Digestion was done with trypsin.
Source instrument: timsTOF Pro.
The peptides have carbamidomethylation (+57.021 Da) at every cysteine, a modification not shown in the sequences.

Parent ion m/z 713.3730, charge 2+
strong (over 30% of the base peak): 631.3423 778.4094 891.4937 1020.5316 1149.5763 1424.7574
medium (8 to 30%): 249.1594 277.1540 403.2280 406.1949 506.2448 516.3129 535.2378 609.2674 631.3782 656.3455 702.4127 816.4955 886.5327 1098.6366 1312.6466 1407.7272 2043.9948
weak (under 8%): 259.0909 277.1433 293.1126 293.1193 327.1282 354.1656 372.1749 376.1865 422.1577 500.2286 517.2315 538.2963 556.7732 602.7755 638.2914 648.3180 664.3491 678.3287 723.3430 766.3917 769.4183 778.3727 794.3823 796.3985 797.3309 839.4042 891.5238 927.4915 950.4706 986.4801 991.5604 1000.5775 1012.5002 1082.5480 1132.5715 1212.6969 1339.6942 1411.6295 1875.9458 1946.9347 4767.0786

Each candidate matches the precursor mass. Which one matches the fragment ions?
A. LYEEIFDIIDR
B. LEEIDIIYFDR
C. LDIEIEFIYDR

Selected: A, LYEEIFDIIDR. How many b and y ions match? 12 for A, 2 for B and 1 for C.

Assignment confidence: 0.99
Peak assignments: y(3) 403.2280, y(4) 516.3129, y(5) 631.3423, y(6) 778.4094, y(7) 891.4937, y(8) 1020.5316, y(9) 1149.5763, y(10) 1312.6466, b(2) 277.1540, b(3) 406.1949, b(4) 535.2378, b(5) 648.3180, b(4)-H2O 517.2315, a(2) 249.1594, internal EE 259.0909, internal YE 293.1126, internal EEI-H2O 354.1656, internal EEI 372.1749, internal IFD 376.1865, internal YEE 422.1577